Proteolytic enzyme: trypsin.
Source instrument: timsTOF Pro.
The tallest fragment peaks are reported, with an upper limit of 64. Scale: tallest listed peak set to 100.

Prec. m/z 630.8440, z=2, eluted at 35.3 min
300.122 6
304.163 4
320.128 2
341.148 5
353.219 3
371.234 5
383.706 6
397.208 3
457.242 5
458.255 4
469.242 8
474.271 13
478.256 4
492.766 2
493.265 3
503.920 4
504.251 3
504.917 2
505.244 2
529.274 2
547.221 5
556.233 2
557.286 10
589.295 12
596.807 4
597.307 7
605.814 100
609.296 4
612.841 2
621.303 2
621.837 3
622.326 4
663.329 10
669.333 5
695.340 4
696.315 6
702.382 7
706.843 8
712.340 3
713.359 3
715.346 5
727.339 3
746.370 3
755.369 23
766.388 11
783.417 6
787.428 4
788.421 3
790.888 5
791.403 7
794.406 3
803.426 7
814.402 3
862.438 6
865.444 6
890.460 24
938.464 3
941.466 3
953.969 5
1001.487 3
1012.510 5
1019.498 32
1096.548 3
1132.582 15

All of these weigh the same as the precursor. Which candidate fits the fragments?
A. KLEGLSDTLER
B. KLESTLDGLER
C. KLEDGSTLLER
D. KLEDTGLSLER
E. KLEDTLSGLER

KLESTLDGLER, listed as B.

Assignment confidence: 0.99
Peak annotations:
304.16 → y2
353.22 → b3-H2O
371.23 → b3
457.24 → y4-NH3
458.26 → b4
474.27 → y4
589.30 → y5
621.84 → precursor-H2O++
622.33 → precursor-NH3++
702.38 → y6
787.43 → b7
803.43 → y7
890.46 → y8
1001.49 → y9-H2O
1019.50 → y9
1132.58 → y10